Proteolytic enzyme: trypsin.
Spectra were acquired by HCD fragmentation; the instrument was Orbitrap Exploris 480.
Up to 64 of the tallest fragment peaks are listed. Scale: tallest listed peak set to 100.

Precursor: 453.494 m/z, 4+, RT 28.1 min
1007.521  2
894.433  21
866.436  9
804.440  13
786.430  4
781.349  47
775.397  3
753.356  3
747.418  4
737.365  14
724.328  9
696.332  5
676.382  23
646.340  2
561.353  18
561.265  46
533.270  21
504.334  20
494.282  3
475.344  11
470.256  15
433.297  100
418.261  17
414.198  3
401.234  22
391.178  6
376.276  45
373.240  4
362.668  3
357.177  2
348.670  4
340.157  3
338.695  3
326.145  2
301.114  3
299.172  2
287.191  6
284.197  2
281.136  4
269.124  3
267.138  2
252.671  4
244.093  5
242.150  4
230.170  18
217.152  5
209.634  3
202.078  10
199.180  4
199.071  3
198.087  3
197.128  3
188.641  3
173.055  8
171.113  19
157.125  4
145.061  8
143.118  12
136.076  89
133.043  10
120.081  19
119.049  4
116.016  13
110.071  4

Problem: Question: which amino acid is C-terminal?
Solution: K = lysine.

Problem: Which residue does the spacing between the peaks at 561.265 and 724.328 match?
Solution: The residue matching the gap of 163.063 is tyrosine (Y), residue mass 163.063.

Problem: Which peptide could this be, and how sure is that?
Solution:
#1 (tmt)-GNC(cam)YGIIGAN(deam)GAGK(tmt)	99%

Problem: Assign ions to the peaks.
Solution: 433.297 is y2; 136.076 is immonium Y; 781.349 is b5; 561.265 is b3; 376.276 is y1; 676.382 is y5; 401.234 is b2; 533.270 is a3; 894.433 is b6; 504.334 is y3; 171.113 is int(GI); 561.353 is y4; 230.170 is whole tag; 804.440 is y7; 143.118 is int(GI-28); 133.043 is immonium C(cam); 724.328 is b4; 866.436 is a6; 173.055 is int(N(deam)G); 145.061 is int(N(deam)G-28); 287.191 is b1; 244.093 is int(GAN(deam)); 217.152 is y2^2+; 696.332 is a4; 373.240 is a2; 242.150 is int(IGA); 252.671 is y3^2+; 747.418 is y6; 188.641 is y1^2+; 338.695 is y5^2+; 753.356 is a5; 301.114 is int(GAN(deam)G); 357.177 is int(IGAN(deam)); 284.197 is int(GII); 1007.521 is b7

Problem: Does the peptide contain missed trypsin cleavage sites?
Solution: No, none.

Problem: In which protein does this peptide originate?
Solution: Probable ATP-binding protein YbiT (EG352_17465, A0AAD1DX06, Chryseobacterium indologenes), residues 27 to 40; it is shared, with other genes numbering 4.